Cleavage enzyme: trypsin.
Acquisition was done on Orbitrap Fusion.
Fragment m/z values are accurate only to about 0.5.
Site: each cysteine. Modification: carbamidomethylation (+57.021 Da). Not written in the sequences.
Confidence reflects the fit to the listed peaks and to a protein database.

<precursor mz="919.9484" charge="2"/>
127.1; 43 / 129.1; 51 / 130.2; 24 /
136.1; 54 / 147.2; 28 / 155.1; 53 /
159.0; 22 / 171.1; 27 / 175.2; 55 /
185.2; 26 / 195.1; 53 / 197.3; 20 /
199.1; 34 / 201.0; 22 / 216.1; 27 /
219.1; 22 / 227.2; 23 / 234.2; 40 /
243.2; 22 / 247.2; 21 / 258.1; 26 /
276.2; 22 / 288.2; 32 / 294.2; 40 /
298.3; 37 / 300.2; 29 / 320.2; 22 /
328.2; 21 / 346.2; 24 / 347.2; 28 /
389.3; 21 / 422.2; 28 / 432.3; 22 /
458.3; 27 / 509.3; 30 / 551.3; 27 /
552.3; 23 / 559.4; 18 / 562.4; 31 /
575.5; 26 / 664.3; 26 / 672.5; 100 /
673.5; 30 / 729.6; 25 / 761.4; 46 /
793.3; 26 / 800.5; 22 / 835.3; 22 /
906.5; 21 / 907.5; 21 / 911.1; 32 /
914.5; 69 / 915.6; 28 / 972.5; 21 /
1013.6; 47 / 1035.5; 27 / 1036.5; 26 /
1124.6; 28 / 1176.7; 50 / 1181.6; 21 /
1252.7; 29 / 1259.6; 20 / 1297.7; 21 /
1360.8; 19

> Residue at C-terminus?
R = arginine.

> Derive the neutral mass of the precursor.
It is 1837.882 Da, since (m/z − 1.00728) × 2 gives that value.

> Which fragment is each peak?
175.2 is y1 | 288.2 is y2 | 389.3 is y3 | 575.5 is y4 | 672.5 is y5 | 800.5 is y6 | 914.5 is y7 | 1013.6 is y8 | 1176.7 is y9 | 761.4 is y12^2 | 155.1 is b2 | 300.2 is b3-H2O | 907.5 is b8-H2O | 127.1 is a2 | 911.1 is parent-H2O^2 | 136.1 is imm Y | 159.0 is imm W | 673.5 is y5 iso1 | 915.6 is y7 iso1

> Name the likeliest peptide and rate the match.
GPYPTM(ox)YVNQPWTIR (very strong)